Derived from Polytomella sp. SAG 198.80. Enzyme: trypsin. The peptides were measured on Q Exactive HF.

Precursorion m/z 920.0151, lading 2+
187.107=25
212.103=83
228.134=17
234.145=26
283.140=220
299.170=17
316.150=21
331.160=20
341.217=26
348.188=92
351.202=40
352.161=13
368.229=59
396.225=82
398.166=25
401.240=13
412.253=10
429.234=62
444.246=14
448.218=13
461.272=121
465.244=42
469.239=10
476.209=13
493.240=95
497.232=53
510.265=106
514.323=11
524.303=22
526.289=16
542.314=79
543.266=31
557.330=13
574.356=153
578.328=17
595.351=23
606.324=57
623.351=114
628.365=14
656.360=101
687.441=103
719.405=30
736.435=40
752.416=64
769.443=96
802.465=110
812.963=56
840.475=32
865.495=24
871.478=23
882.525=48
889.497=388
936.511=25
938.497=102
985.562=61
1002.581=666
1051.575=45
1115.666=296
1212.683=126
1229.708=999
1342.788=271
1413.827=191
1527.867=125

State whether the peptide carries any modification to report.
No modifications to list.

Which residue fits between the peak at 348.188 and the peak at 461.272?
That is a gap of 113.084, so it matches leucine or isoleucine (L/I) (residue mass 113.084).

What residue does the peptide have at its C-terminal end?
The residue is lysine (K).

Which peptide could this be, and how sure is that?
1. DVPNAINILSDILLNSK: high

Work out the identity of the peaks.
a2: 187.107
PN internal: 212.103
IN internal: 228.134
y2: 234.145
PNA internal: 283.140
NAI internal: 299.170
LSD internal: 316.150
y3-NH3: 331.160
INI internal: 341.217
y3: 348.188
PNAI internal: 396.225
AINI internal: 412.253
ILSD internal: 429.234
y4-NH3: 444.246
y4: 461.272
a5: 469.239
b5: 497.232
PNAIN internal: 510.265
y5-NH3: 557.330
y5: 574.356
PNAINI internal: 623.351
y6: 687.441
y7: 802.465
y15^2: 812.963
y8-H2O: 871.478
y8: 889.497
y9-NH3: 985.562
y9: 1002.581
y10: 1115.666
y11-NH3: 1212.683
y11: 1229.708
y12: 1342.788
y13: 1413.827
y14: 1527.867

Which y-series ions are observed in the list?
y2, y3, y4, y5, y6, y7, y8, y9, y10, y11, y12, y13, y14 and y15.

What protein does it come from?
mitochondrial processing peptidase (PPAR00522_LOCUS13793, A0A7S0V6E6, Polytomella parva), residues 150 to 166.

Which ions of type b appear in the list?
b5.

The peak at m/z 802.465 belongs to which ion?
m/z: 802.465 | Ion: y7 | Description: the last 7 residues (DILLNSK), charge 1+